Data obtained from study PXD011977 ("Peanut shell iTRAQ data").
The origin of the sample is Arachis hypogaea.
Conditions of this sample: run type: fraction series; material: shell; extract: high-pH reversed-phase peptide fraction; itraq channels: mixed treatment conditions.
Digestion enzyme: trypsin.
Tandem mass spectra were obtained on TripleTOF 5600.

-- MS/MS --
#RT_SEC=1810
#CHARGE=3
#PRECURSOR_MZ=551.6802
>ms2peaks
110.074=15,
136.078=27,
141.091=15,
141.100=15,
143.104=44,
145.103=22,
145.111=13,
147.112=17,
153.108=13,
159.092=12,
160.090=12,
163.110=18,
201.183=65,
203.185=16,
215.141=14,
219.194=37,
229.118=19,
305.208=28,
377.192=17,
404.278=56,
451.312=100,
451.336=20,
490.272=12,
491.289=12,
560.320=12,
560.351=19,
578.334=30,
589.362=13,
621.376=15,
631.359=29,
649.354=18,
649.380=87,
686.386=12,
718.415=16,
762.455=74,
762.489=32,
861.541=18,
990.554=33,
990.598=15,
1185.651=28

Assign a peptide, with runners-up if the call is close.
(itraq8)-VSSALVEIVK(itraq8) (prob. 99%)

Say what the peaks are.
451.31,y1
649.38,b4
762.46,b5
404.28,b1
990.55,b7
578.33,b3
631.36,b4-18
305.21,intact tag
861.54,b6
560.32,b3-18

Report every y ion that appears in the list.
y1.

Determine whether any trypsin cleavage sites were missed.
None were missed.